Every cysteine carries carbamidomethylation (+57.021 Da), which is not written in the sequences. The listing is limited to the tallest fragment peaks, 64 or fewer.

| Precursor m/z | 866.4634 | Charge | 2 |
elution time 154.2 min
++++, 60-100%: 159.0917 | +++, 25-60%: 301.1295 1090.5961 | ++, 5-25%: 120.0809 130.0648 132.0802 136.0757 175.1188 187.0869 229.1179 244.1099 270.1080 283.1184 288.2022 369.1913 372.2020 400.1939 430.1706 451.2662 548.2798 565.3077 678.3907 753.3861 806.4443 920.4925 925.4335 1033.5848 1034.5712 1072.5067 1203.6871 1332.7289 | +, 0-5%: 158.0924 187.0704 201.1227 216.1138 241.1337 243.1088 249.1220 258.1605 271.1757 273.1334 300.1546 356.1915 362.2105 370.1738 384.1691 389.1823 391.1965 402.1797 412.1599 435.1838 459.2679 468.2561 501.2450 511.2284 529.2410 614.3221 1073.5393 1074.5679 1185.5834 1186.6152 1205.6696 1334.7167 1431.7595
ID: GGWVELGLNQINYLR (prob. 99%)
Modified residues: none; Monoisotopic mass: 1730.9104 Da; Matched intensity: 71%; Taxon: Proteus mirabilis; Residues the ladder does not order: G1-W3
Peak annotations:
- 175.1188: y1
- 288.2022: y2
- 451.2662: y3
- 565.3077: y4
- 678.3907: y5
- 806.4443: y6
- 920.4925: y7
- 1033.5848: y8
- 1090.5961: y9
- 1203.6871: y10
- 1332.7289: y11
- 301.1295: b3
- 400.1939: b4
- 529.2410: b5
- 158.0924: y1-NH3
- 271.1757: y2-NH3
- 548.2798: y4-NH3
- 283.1184: b3-H2O
- 511.2284: b5-H2O
- 273.1334: a3
- 372.2020: a4
- 501.2450: a5
- 201.1227: int(VE-CO)
- 216.1138: int(GW-CO)
- 229.1179: int(VE)
- 243.1088: int(NQ)
- 244.1099: int(GW)
- 300.1546: int(ELG)
- 356.1915: int(LNQ)
- 391.1965: int(INY)
- 136.0757: imm(Y)
- 159.0917: imm(W)

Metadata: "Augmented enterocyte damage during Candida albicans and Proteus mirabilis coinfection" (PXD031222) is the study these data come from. The study's record names Candida albicans and Proteus mirabilis HI4320. The enzyme used for digestion was trypsin. Mass spectrometer: Q Exactive HF.